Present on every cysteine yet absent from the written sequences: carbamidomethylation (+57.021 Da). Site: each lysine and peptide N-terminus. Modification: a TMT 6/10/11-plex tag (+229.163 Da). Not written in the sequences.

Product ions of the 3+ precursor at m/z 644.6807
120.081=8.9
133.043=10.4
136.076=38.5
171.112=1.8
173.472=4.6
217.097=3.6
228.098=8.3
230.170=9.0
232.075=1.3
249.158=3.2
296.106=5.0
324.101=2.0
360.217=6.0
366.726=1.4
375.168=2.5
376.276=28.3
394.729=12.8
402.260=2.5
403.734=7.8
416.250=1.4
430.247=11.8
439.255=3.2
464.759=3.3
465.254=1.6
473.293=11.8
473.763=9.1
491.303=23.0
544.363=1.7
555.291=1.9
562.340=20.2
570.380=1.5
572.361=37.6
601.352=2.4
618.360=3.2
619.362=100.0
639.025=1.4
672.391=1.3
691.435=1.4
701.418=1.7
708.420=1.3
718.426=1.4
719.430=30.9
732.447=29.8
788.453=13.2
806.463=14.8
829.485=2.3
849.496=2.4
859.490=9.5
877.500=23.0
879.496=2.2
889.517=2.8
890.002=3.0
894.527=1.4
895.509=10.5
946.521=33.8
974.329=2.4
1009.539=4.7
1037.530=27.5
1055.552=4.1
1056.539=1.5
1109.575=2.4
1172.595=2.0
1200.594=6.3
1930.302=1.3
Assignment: TAAVFSACYLGADK
Estimated probability: 99%
Modifications: only the fixed ones
Theoretical neutral mass: 1931.0228 Da
Cleavages seen: 12 of 13
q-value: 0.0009
Observed mass: 1931.020 Da
Annotation: y(4) = 619.362, Y immonium = 136.076, b(4) = 572.361, b(5) = 719.430, y(5) = 732.447, y(1) = 376.276, b(8) = 1037.530, y(2) = 491.303, b(7) = 877.500, y(3) = 562.340, b(6) = 806.463, b(6)-H2O = 788.453, b(3) = 473.293, y(6) = 895.509, C(cam) immonium = 133.043, b(7)-H2O = 859.490, tag ion = 230.170, F immonium = 120.081, b(9) = 1200.594, int CY-CO = 296.106, a(8) = 1009.539, y(6)-H2O²⁺ = 439.255, b(2) = 402.260, y(4)-H2O = 601.352, int CY = 324.101, a(9) = 1172.595, int AV = 171.112, b(5)-H2O = 701.418, a(4) = 544.363, a(5) = 691.435, y(5)²⁺ = 366.726, int AC = 232.075

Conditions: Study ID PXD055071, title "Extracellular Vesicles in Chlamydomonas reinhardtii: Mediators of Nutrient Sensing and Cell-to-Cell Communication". The sample analysed here came from Chlamydomonas reinhardtii. The sample: material: extracellular vesicles from culture medium. Peptides were produced with trypsin as the protease. Note that the data were acquired on Orbitrap Fusion with HCD fragmentation.